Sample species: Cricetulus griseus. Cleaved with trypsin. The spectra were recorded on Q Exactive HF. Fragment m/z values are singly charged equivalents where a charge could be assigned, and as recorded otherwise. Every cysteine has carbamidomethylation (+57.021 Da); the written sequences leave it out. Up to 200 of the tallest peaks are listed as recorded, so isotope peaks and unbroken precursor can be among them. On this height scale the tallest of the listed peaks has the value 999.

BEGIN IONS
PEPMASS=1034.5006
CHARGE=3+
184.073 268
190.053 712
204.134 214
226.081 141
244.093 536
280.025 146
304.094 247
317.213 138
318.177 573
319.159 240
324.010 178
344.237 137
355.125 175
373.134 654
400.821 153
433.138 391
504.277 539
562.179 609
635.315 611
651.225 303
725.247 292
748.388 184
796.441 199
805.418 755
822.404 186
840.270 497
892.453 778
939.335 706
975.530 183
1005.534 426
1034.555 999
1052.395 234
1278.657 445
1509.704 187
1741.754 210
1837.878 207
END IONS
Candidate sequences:
1) [Acetyl]-M[Oxidation]DEEYDVIVLGTGLTECILSGIMSVNGK	0.90
Calculated monoisotopic mass: 3100.4654 Da | Precursor mass error: +4.7 ppm | Share of listed intensity explained: 39% | Bonds covered: 10 of 27 | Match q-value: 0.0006 | From protein: Rab GDP dissociation inhibitor (Gdi1, A0A8C2MQH3) | Position in protein: 1-28 | Observed mass: 3100.480 Da
Marked peaks: y9 at 892.453, y8 at 805.418, b1 at 190.053, y6 at 635.315, y3 at 318.177, y5 at 504.277, y12 at 1278.657, y10 at 1005.534, y2 at 204.134, y7 at 748.388